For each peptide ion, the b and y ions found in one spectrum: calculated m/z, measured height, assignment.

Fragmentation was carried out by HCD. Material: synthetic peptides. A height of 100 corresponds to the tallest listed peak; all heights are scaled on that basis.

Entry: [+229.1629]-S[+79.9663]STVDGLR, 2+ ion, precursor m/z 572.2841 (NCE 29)
(175.12, 23) <y1>, (288.20, 1) <y2>
(345.22, 100) <y3>, (397.17, 10) <b1>
(460.25, 6) <y4>, (559.32, 4) <y5>
(585.25, 1) <b3>, (660.37, 2) <y6>
(684.32, 1) <b4>, (747.40, 6) <y7>
(799.34, 19) <b5>, (856.37, 3) <b6>
(969.45, 3) <b7>

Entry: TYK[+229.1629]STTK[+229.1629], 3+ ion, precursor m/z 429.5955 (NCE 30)
(239.17, 2) <y2²⁺>, (265.12, 15) <b2>
(311.69, 18) <b3²⁺>, (355.21, 3) <b4²⁺>
(376.28, 38) <y1>, (405.73, 2) <b5²⁺>
(477.32, 96) <y2>, (511.83, 100) <y5²⁺>
(578.37, 26) <y3>, (593.37, 10) <y6²⁺>
(622.38, 19) <b3>, (665.40, 30) <y4>
(709.41, 3) <b4>

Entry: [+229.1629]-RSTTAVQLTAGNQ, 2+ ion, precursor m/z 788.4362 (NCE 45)
(147.08, 42) <y1>, (261.12, 17) <y2>
(318.14, 2) <y3>, (386.27, 18) <b1>
(423.26, 35) <b6²⁺>, (487.29, 100) <b7²⁺>
(543.83, 11) <b8²⁺>, (574.35, 2) <b3>
(594.35, 2) <b9²⁺>, (658.38, 39) <b11²⁺>
(675.40, 15) <b4>, (746.44, 43) <b5>
(845.50, 43) <b6>, (973.56, 22) <b7>
(1086.65, 2) <b8>, (1187.69, 2) <b9>

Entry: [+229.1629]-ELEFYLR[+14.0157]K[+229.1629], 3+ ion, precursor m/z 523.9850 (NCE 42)
(273.70, 2) <y2²⁺>, (330.24, 3) <y3²⁺>
(359.21, 39) <b1>, (376.28, 79) <y1>
(411.77, 2) <y4²⁺>, (472.30, 30) <b2>
(485.31, 24) <y5²⁺>, (549.83, 6) <y6²⁺>
(597.84, 7) <b7²⁺>, (601.34, 100) <b3>
(606.37, 28) <y7²⁺>, (748.41, 68) <b4>
(822.54, 2) <y4>, (911.47, 30) <b5>
(969.61, 4) <y5>, (1024.56, 8) <b6>

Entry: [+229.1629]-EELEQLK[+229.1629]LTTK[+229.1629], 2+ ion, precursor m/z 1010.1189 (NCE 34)
(359.21, 64) <b1>, (376.28, 95) <y1>
(477.32, 65) <y2>, (488.26, 100) <b2>
(524.86, 18) <y5²⁺>, (578.37, 92) <y3>
(581.40, 21) <y6²⁺>, (601.34, 55) <b3>
(645.43, 62) <y7²⁺>, (664.89, 38) <b7²⁺>
(691.46, 81) <y4>, (709.95, 18) <y8²⁺>
(721.44, 32) <b8²⁺>, (730.38, 84) <b4>
(766.49, 40) <y9²⁺>, (771.96, 29) <b9²⁺>
(822.48, 25) <b10²⁺>, (831.02, 56) <y10²⁺>
(858.44, 77) <b5>, (971.52, 49) <b6>
(1048.71, 53) <y5>, (1161.80, 27) <y6>
(1289.86, 19) <y7>, (1328.78, 40) <b7>
(1418.90, 15) <y8>, (1441.87, 22) <b8>
(1531.98, 9) <y9>, (1542.91, 8) <b9>
(1643.96, 7) <b10>

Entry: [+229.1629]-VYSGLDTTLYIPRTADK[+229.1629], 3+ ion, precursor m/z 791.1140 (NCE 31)
(329.24, 55) <b1>, (376.28, 70) <y1>
(458.77, 15) <y6²⁺>, (491.30, 6) <y2>
(492.30, 18) <b2>, (515.32, 6) <y7²⁺>
(562.34, 5) <y3>, (579.33, 10) <b3>
(596.85, 4) <y8²⁺>, (636.36, 6) <b4>
(653.39, 4) <y9²⁺>, (663.39, 12) <y4>
(703.91, 5) <y10²⁺>, (749.44, 11) <b5>
(754.44, 89) <y11²⁺>, (811.95, 10) <y12²⁺>
(854.98, 5) <b13²⁺>, (864.47, 54) <b6>
(868.49, 5) <y13²⁺>, (897.00, 20) <y14²⁺>
(905.50, 3) <b14²⁺>, (916.54, 17) <y6>
(940.52, 34) <y15²⁺>, (941.02, 30) <b15²⁺>
(965.51, 7) <b7>, (998.53, 85) <b16²⁺>
(1022.05, 100) <y16²⁺>, (1029.63, 4) <y7>
(1066.56, 12) <b8>, (1179.65, 16) <b9>
(1192.69, 7) <y8>, (1342.71, 15) <b10>
(1455.79, 11) <b11>

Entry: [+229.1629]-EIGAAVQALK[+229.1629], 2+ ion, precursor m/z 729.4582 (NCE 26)
(359.21, 96) <b1>, (376.28, 85) <y1>
(472.30, 79) <b2>, (489.36, 42) <y2>
(529.32, 24) <b3>, (550.36, 4) <y9²⁺>
(560.40, 51) <y3>, (600.36, 47) <b4>
(671.39, 76) <b5>, (688.46, 70) <y4>
(770.46, 66) <b6>, (787.52, 53) <y5>
(858.56, 48) <y6>, (898.52, 47) <b7>
(929.60, 25) <y7>, (969.56, 47) <b8>
(986.62, 100) <y8>, (1082.64, 45) <b9>
(1099.70, 69) <y9>

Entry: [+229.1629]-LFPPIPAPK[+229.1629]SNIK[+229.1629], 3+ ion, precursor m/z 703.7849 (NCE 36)
(343.25, 58) <b1>, (376.28, 11) <y1>
(489.36, 2) <y2>, (490.32, 91) <b2>
(524.35, 1) <y5²⁺>, (572.88, 55) <y6²⁺>
(587.38, 7) <b3>, (603.40, 3) <y3>
(608.39, 3) <y7²⁺>, (656.92, 92) <y8²⁺>
(684.43, 1) <b4>, (690.43, 9) <y4>
(710.46, 3) <b9²⁺>, (713.46, 7) <y9²⁺>
(753.98, 1) <b10²⁺>, (761.99, 19) <y10²⁺>
(797.51, 24) <b5>, (810.52, 100) <y11²⁺>
(867.54, 3) <b12²⁺>, (884.05, 14) <y12²⁺>
(965.60, 7) <b7>, (1047.69, 2) <y5>
(1144.75, 21) <y6>, (1215.78, 5) <y7>
(1312.84, 31) <y8>, (1425.92, 2) <y9>
(1522.97, 5) <y10>, (1620.02, 1) <y11>

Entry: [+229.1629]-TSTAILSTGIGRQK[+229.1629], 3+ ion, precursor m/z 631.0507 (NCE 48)
(331.22, 22) <b1>, (376.28, 53) <y1>
(418.25, 24) <b2>, (504.33, 23) <y2>
(519.30, 57) <b3>, (590.33, 100) <b4>
(703.42, 45) <b5>, (717.46, 4) <y4>
(816.50, 9) <b6>, (887.56, 4) <y6>
(1075.64, 6) <y8>, (1188.73, 5) <y9>

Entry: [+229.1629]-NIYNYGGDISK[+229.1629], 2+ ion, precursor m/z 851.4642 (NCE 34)
(344.21, 100) <b1>, (376.28, 37) <y1>
(457.30, 58) <b2>, (463.31, 42) <y2>
(576.39, 62) <y3>, (620.36, 36) <b3>
(691.42, 7) <y4>, (734.40, 43) <b4>
(748.44, 14) <y5>, (805.46, 45) <y6>
(897.47, 19) <b5>, (954.49, 6) <b6>
(968.53, 24) <y7>, (1011.51, 6) <b7>
(1082.57, 24) <y8>, (1126.54, 30) <b8>
(1239.62, 6) <b9>, (1245.63, 28) <y9>
(1326.65, 4) <b10>